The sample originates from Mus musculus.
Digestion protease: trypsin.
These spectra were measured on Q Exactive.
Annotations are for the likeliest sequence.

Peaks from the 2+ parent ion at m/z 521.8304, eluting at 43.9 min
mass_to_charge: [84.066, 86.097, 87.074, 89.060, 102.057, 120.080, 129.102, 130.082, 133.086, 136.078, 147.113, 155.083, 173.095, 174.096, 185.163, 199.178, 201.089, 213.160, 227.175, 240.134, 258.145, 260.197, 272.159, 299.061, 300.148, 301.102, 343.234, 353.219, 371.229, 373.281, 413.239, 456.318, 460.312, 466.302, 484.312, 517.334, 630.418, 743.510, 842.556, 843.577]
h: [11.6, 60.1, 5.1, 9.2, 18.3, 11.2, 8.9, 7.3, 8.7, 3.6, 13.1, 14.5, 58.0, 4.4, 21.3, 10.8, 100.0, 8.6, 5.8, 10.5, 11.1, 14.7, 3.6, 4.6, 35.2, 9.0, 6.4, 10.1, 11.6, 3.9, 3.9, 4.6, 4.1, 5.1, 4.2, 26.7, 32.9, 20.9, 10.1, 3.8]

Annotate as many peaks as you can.
201.089 b2, 86.097 Imm-L/I, 630.418 y6, 517.334 y5, 743.510 y7, 260.197 y2, 147.113 y1, 371.229 int. ILGS, 258.145 int. LGS, 240.134 int. LGS-18, 129.102 y1-18, 213.160 int. VI, 227.175 int. IL, 460.312 y4, 413.239 b4, 373.281 y3, 272.159 a3

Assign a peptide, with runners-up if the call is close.
AEVILGSIIK (prob. 99%)

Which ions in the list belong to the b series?
b2 and b4.